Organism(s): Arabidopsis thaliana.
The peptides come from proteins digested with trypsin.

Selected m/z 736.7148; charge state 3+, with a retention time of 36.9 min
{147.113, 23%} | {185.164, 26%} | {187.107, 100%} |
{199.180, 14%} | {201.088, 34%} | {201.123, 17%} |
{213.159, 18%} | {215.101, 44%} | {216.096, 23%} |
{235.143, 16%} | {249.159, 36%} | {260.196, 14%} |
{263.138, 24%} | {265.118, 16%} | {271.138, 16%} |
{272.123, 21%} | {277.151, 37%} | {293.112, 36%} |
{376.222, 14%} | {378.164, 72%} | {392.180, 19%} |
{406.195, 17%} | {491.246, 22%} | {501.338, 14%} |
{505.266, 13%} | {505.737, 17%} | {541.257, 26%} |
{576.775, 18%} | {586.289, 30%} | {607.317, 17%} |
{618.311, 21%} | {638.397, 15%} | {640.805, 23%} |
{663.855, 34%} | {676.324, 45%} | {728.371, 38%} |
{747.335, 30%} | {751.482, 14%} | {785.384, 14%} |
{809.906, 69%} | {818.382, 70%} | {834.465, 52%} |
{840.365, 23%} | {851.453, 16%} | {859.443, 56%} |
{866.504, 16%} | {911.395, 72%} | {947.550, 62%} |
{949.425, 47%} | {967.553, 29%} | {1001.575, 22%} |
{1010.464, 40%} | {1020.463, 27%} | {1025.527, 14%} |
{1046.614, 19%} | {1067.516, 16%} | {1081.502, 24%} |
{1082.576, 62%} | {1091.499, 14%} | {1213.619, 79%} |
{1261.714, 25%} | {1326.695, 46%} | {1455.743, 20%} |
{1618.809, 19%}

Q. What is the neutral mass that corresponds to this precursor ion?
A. 2207.123 Da, calculated as (m/z − 1.00728) × 3.

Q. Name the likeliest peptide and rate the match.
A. DVYLVYELMDTDLHQIIK
P(correct): 99%

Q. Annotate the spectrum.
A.
m/z 187.11: a2
m/z 1213.62: y10
m/z 378.16: b3
m/z 809.91: y13++
m/z 1082.58: y9
m/z 859.44: y14++
m/z 1326.70: y11
m/z 215.10: b2
m/z 728.37: y12++
m/z 277.15: int(YL)
m/z 249.16: int(YL-CO)
m/z 293.11: int(YE)
m/z 663.86: y11++
m/z 967.55: y8
m/z 185.16: int(LV-CO)
m/z 263.14: int(VY)
m/z 147.11: y1
m/z 491.25: b4
m/z 1455.74: y12
m/z 392.18: int(VYE)
m/z 1618.81: y13
m/z 213.16: int(LV)
m/z 607.32: y10++
m/z 406.20: int(YEL)
m/z 265.12: int(YE-CO)
m/z 235.14: int(VY-CO)
m/z 866.50: y7
m/z 638.40: y5
m/z 501.34: y4
m/z 751.48: y6
m/z 376.22: int(VYL)
m/z 260.20: y2
m/z 505.27: int(LVYE)

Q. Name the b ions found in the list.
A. b2, b3 and b4.

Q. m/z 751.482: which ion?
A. m/z 751.482 = y6; the last 6 residues (LHQIIK), charge 1+.

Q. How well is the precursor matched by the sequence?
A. Computed m/z 736.7134, giving +1.9 ppm error.